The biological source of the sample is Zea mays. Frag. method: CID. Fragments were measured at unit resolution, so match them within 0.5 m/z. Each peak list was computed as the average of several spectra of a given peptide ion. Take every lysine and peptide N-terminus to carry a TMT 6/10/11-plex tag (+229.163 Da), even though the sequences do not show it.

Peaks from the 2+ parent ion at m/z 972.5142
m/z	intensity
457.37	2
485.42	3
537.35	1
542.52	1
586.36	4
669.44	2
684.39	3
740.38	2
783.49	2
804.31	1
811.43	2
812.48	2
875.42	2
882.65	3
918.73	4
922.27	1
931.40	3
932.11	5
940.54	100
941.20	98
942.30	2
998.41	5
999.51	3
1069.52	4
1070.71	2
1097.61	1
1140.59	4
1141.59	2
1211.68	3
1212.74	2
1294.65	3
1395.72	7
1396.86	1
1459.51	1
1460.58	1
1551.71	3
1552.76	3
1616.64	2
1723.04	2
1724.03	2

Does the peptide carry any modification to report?
Yes, modified as follows: oxidation on M5.

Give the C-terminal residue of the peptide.
It is arginine (R).

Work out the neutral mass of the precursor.
Subtract 1.00728 from the m/z and multiply the result by 2: 1943.014 Da.

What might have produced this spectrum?
VGVTM(+15.99)AAAGGTVFTFGGR, confident

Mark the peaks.
457.37 a3; 485.42 b3; 537.35 y5; 586.36 b4; 684.39 y6; 783.49 y7; 941.20 y9; 942.30 y9 13C; 998.41 y10; 999.51 y10 13C; 1069.52 y11; 1070.71 y11 13C; 1140.59 y12; 1141.59 y12 13C; 1211.68 y13; 1212.74 y13 13C

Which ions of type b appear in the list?
b3 and b4.